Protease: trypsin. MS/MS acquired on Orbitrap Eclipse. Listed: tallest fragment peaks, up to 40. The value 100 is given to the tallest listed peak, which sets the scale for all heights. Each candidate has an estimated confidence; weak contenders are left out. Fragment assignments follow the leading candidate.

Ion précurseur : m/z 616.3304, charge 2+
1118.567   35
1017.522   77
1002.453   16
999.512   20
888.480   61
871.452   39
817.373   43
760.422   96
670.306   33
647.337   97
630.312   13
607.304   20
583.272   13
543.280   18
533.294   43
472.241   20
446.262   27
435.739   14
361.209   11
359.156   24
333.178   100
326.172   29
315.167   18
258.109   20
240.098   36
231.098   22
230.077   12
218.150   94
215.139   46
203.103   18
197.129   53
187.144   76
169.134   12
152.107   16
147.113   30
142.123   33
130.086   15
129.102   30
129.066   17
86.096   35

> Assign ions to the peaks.
147.113 y1, 218.150 y2, 333.178 y3, 446.262 y4, 533.294 y5, 647.337 y6, 760.422 y7, 888.480 y8, 1017.522 y9, 1118.567 y10, 215.139 b2, 472.241 b4, 129.102 y1-H2O, 130.086 y1-NH3, 630.312 y6-NH3, 315.167 y6-H2O(2+), 871.452 y8-NH3, 435.739 y8-H2O(2+), 999.512 y9-H2O, 197.129 b2-H2O, 326.172 b3-H2O, 187.144 a2, 203.103 int TE-CO, 231.098 int TE, 240.098 int EQ-H2O, 258.109 int EQ, 359.156 int TEQ, 86.096 imm. L/I

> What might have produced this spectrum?
LTEQLNSLN(+0.98)AK
Reliability: confident

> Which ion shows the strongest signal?
The signal at m/z 333.178 corresponds to y3, namely the last 3 residues (NAK), charge 1+.

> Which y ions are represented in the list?
y1, y2, y3, y4, y5, y6, y7, y8, y9 and y10.

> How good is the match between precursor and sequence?
Error in ppm: +0.5 (calculated m/z 616.3301).

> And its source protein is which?
ATP-dependent zinc metalloprotease FTSH 12 (KIW84_044279, A0A9D4XHG0, Pisum sativum), residues 288 to 298.